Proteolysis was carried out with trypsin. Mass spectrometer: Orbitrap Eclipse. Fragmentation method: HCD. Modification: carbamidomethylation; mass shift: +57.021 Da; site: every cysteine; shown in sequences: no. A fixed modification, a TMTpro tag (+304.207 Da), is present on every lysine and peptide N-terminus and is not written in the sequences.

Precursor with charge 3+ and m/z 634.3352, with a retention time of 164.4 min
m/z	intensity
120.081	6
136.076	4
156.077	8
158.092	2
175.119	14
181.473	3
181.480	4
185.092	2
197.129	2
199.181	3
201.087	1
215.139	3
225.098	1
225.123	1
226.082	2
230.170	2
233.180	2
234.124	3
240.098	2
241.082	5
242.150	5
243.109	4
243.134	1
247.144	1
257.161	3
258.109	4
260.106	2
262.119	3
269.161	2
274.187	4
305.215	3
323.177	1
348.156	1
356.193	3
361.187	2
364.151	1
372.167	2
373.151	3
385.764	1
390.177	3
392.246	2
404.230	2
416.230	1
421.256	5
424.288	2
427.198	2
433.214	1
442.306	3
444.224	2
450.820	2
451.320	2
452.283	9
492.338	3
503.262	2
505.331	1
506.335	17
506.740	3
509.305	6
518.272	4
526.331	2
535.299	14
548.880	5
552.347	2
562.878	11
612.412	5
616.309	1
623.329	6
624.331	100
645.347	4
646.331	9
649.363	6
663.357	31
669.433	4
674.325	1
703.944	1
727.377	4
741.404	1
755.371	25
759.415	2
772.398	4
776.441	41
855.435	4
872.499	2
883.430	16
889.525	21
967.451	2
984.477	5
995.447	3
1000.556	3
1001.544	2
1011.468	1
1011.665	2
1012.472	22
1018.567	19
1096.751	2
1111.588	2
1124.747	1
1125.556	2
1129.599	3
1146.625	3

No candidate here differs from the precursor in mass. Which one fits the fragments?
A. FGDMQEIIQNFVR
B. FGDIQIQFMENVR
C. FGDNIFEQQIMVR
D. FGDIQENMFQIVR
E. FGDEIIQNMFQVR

FGDMQEIIQNFVR, candidate A. b and y ions matched: 16 for A, 5 for B, 5 for C, 5 for D and 6 for E.

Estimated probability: 99%
Fragment matches: 120.081 is imm F, 158.092 is y1-NH3+, 175.119 is y1+, 215.139 is internal EI-CO, 225.123 is internal EI-H2O, 234.124 is internal NF-CO, 240.098 is internal QE-H2O, 242.150 is internal IQ, 243.109 is internal QN, 243.134 is internal EI, 247.144 is internal FV, 257.161 is y2-NH3+, 258.109 is internal QE, 260.106 is internal MQ, 262.119 is internal NF, 274.187 is y2+, 305.215 is intact tag, 356.193 is internal IQN, 361.187 is internal NFV, 390.177 is internal QNF, 404.230 is y3-NH3+, 421.256 is y3+, 424.288 is a1+, 452.283 is b1+, 503.262 is internal IQNF, 509.305 is b2+, 518.272 is y4-NH3+, 535.299 is y4+, 624.331 is b3+, 646.331 is y5-NH3+, 663.357 is y5+, 727.377 is a4+, 755.371 is b4+, 759.415 is y6-NH3+, 776.441 is y6+, 855.435 is a5+, 872.499 is y7-NH3+, 883.430 is b5+, 889.525 is y7+, 984.477 is a6+, 995.447 is b6-NH3+, 1000.556 is y8-H2O+, 1001.544 is y8-NH3+, 1012.472 is b6+, 1018.567 is y8+, 1125.556 is b7+, 1129.599 is y9-NH3+, 1146.625 is y9+